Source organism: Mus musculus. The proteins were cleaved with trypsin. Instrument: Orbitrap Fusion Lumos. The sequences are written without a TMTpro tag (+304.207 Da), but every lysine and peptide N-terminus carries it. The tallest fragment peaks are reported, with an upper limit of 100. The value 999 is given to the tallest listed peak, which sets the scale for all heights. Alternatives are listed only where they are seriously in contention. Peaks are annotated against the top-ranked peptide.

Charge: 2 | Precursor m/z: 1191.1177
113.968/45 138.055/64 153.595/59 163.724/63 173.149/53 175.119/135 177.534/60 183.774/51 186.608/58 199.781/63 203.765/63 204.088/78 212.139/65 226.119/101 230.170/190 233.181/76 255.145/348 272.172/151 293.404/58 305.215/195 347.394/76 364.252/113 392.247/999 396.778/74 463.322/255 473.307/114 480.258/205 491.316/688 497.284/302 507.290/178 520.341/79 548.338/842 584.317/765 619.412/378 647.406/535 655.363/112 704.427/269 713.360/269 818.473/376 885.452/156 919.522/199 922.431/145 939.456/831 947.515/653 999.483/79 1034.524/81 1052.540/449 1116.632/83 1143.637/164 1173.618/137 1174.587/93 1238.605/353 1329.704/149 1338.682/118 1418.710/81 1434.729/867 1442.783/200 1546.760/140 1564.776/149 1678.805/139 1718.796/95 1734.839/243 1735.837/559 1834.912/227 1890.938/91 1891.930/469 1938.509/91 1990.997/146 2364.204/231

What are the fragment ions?
175.119: y1, 272.172: y2, 497.284: y4, 584.317: y5, 713.360: y6, 939.456: y8, 1052.540: y9, 1238.605: y11, 1434.729: y13, 1734.839: y16, 1890.938: y18, 392.247: b1, 491.316: b2, 548.338: b3, 647.406: b4, 704.427: b5, 818.473: b6, 947.515: b7, 1143.637: b9, 1329.704: b11, 1442.783: b12, 255.145: y2-17, 480.258: y4-17, 922.431: y8-17, 1034.524: y9-18, 473.307: b2-18, 364.252: a1, 463.322: a2, 520.341: a3, 619.412: a4, 919.522: a7, 226.119: internal PQ, 305.215: intact tag

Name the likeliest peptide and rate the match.
SVGVGNEPVGELPEESPQPR
Est. probability: 99%
Other candidates: none

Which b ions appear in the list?
b1, b2, b3, b4, b5, b6, b7, b9, b11 and b12.